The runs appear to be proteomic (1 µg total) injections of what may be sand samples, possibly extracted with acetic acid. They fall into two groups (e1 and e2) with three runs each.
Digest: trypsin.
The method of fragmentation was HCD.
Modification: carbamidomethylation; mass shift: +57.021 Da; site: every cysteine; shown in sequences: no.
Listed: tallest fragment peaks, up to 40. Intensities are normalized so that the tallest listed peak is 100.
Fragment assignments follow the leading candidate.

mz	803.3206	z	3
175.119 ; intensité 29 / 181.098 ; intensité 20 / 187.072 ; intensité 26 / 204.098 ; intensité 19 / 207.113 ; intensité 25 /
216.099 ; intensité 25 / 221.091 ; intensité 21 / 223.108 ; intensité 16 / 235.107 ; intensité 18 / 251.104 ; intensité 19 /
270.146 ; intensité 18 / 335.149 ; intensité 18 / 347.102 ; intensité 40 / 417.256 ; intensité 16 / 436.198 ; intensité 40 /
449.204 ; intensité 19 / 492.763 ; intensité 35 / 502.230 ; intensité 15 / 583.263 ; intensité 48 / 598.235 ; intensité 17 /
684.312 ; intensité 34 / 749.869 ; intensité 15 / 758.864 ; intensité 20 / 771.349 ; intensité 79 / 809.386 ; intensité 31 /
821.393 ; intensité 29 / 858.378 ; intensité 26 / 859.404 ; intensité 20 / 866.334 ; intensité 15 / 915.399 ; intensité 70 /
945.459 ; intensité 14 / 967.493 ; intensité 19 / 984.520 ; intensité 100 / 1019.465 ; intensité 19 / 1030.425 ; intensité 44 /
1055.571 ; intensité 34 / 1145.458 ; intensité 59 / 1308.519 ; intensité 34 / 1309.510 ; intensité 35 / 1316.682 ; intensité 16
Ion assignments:
m/z 175.119: y(1) +R
m/z 335.149: y(2) +C
m/z 436.198: y(3) +T
m/z 583.263: y(4) +F
m/z 684.312: y(5) +T
m/z 771.349: y(6) +S
m/z 858.378: y(7) +S
m/z 915.399: y(8) +G
m/z 1030.425: y(9) +D
m/z 1145.458: y(10) +D
m/z 1308.519: y(11) +Y
m/z 187.072: b(2) +DA
m/z 347.102: b(3) +C
m/z 866.334: b(8)
m/z 598.235: b(6)-H2O
m/z 207.113: AY-CO internal
m/z 223.108: YS-CO internal
m/z 235.107: AY internal
m/z 251.104: YS internal
m/z 270.146: PTA internal
Peptide: DACPTAYSYAYDDGSSTFTCR
Certainty: 0.99
Formula: C101H142N26O39S2
Calculated monoisotopic mass: 2406.9369 Da
Backbone bonds with an ion: 14 of 20
Order taken from the database: D1-A2, P4-S8, Y9-A10